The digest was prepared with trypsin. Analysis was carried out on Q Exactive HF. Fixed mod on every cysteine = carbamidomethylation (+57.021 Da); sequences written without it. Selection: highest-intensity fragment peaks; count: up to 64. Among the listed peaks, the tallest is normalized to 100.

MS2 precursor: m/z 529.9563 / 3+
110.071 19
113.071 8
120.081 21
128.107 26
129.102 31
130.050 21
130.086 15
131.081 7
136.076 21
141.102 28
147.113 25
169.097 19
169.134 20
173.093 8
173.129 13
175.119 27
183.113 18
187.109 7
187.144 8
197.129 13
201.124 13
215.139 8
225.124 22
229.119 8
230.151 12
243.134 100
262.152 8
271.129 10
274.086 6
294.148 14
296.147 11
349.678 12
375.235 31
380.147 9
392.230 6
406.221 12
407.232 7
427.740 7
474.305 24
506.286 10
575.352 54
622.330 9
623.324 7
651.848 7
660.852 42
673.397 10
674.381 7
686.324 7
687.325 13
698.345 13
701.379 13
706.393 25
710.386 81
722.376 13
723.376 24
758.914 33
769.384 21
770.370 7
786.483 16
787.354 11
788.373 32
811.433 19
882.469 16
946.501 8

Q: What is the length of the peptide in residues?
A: Residues: 14.

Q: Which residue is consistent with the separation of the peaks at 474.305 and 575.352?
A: Peak-to-peak difference 101.047; matches threonine (T), residue mass 101.048.

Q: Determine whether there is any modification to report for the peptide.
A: No.

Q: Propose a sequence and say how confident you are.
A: APVSREELMTVLSR, high, 99%

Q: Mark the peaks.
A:
175.12	y1
262.15	y2
375.24	y3
474.31	y4
575.35	y5
706.39	y6
660.85	y11++
710.39	y12++
758.91	y13++
169.10	b2
769.38	b7
882.47	b8
651.85	y11-H2O++
701.38	y12-H2O++
622.33	b6-H2O
141.10	a2
698.35	int. PVSREE

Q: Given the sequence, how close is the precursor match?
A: The mass error is +1.3 ppm, as the calculated m/z is 529.9556.

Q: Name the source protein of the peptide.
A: Laminin subunit alpha-3 (LAMA3, Q16787), residues 1599 to 1612.

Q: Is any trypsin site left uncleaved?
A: 1, after R5.